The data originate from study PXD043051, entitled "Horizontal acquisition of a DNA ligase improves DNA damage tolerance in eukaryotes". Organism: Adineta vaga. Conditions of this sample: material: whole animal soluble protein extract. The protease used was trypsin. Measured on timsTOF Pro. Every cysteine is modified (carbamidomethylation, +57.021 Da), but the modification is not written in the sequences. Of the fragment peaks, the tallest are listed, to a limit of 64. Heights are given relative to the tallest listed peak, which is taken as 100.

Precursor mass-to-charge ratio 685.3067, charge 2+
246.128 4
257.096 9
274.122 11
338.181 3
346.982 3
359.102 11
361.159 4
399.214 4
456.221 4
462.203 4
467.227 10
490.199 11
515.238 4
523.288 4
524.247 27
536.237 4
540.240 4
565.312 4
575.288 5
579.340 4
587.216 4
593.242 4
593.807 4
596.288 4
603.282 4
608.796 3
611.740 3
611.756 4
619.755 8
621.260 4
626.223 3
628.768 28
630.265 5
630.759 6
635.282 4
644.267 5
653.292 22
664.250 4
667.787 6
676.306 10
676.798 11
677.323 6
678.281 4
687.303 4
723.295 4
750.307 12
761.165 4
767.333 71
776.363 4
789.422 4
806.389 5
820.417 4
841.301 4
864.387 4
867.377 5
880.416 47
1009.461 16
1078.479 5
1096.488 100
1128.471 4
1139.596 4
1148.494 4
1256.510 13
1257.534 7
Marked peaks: y2 at 338.181, y3 at 467.227, y4 at 524.247, y5 at 653.292, y6 at 767.333, y7 at 880.416, y8 at 1009.461, y9 at 1096.488, y10 at 1256.510, y10++ at 628.768, b2 at 274.122, b3 at 361.159, b4 at 490.199, b5 at 603.282, y5-H2O at 635.282, y6-NH3 at 750.307, y9-H2O at 1078.479, y9-NH3++ at 540.240, y10-H2O++ at 619.755, a2 at 246.128, a4 at 462.203, a5 at 575.288, parent-H2O++ at 676.306, parent-NH3++ at 676.798
What it could be:
1. ICSELNEGEYR	0.99
PTMs: only the fixed ones; Formula: C56H88N16O22S; Precursor mass error: +0.6 ppm; Intensity explained: 71%; Bonds covered: 9 of 10; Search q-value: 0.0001